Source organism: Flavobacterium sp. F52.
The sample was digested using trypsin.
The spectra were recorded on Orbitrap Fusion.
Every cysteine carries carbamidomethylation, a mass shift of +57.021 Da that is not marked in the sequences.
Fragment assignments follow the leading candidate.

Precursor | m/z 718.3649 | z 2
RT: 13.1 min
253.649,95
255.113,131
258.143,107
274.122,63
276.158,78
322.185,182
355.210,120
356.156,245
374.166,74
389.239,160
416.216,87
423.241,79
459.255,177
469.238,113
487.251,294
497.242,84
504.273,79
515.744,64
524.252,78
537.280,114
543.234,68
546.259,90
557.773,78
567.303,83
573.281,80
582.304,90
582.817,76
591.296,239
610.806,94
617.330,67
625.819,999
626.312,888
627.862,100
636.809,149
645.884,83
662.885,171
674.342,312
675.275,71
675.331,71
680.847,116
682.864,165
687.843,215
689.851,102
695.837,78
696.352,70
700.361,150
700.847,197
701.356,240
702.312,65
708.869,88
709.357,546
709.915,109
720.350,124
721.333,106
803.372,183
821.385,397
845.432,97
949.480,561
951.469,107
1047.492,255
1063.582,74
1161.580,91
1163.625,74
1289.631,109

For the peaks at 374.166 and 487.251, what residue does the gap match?
A residue mass of 113.084, that of leucine or isoleucine (L/I), matches the observed gap of 113.085.

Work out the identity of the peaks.
255.113 b(3)-H2O+ | 258.143 y(2)-H2O+ | 276.158 y(2)+ | 356.156 b(4)-H2O+ | 374.166 b(4)+ | 389.239 y(3)+ | 459.255 a(5)+ | 469.238 b(5)-H2O+ | 487.251 b(5)+ | 504.273 y(4)+ | 515.744 b(10)-NH3++ | 524.252 b(10)++ | 573.281 y(5)-H2O+ | 582.304 y(10)++ | 591.296 y(5)+ | 625.819 y(11)++ | 636.809 b(12)-NH3++ | 680.847 y(12)-H2O++ | 689.851 y(12)++ | 709.357 precursor-H2O++ | 720.350 y(6)+ | 803.372 y(7)-H2O+ | 821.385 y(7)+ | 845.432 b(8)+ | 949.480 y(8)+ | 1047.492 b(10)+ | 1163.625 y(10)+ | 1289.631 b(12)+

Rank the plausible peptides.
1) GQSTIKTESDIEK	almost certain